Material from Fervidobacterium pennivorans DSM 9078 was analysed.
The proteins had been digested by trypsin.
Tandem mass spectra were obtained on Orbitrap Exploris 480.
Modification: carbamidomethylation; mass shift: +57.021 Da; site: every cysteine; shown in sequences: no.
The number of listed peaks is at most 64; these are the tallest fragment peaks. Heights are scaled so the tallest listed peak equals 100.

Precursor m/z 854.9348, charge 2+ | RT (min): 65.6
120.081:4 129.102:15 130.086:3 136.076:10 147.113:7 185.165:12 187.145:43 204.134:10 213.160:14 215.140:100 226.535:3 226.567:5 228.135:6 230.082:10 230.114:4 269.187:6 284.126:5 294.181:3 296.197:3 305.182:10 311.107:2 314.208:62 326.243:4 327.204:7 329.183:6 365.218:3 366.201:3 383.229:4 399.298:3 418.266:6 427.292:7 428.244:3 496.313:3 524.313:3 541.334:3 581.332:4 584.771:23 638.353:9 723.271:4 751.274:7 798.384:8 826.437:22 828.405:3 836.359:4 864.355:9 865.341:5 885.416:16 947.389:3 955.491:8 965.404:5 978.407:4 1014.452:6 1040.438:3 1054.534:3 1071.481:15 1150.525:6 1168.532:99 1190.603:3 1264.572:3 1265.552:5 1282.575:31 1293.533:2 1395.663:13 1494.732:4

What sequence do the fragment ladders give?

Neutral mass 1707.855 Da (precursor m/z 854.9348, 2+).

The y ladder begins at 19.018 (water plus a proton) and is read from the C-terminus:
y1 147.113: +128.095 = K
y2 204.134: +57.021 = G
y3 305.182: +101.048 = T
y4 418.266: +113.084 = L/I
y5 581.332: +163.066 = Y
y6 638.353: +57.021 = G
y7 798.384: +160.031 = C(+57.02)
y8 885.416: +87.032 = S
y9 1014.452: +129.036 = E
y10 1071.481: +57.029 = G
y11 1168.532: +97.051 = P
y12 1282.575: +114.043 = N
y13 1395.663: +113.088 = L/I
y14 1494.732: +99.069 = V
Intact peptide (MH+) less the final y ion: 214.13 = a mass that would fit L/I + T

b series, N-terminal end first, starting from the mass of a proton (1.007):
b2 215.140: +214.133 = a mass that would fit L/I + T
b3 314.208: +99.068 = V
b4 427.292: +113.084 = L/I
b5 541.334: +114.042 = N

These singly charged ions give only part of the sequence: (214.133 Da)VLNPGESCGYLTGK. Mass does not tell L from I, so L stands for either.

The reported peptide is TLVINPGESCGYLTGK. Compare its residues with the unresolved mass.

TL weighs 214.132, for the gap of 214.133.
The peptide's calculated mass is 1707.850 Da.

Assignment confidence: near certain, 99%
Labelled peaks: 147.113 y1 | 204.134 y2 | 305.182 y3 | 418.266 y4 | 581.332 y5 | 638.353 y6 | 798.384 y7 | 885.416 y8 | 1014.452 y9 | 1071.481 y10 | 1168.532 y11 | 584.771 y11²⁺ | 1282.575 y12 | 1395.663 y13 | 1494.732 y14 | 215.140 b2 | 314.208 b3 | 427.292 b4 | 541.334 b5 | 129.102 y1-H2O | 130.086 y1-NH3 | 1150.525 y11-H2O | 1264.572 y12-H2O | 1265.552 y12-NH3 | 296.197 b3-H2O | 524.313 b5-NH3 | 187.145 a2 | 399.298 a4 | 185.165 internal LV-CO | 213.160 internal LV | 228.135 internal IN | 284.126 internal PGE | 326.243 internal LVI | 327.204 internal VIN | 136.076 immonium Y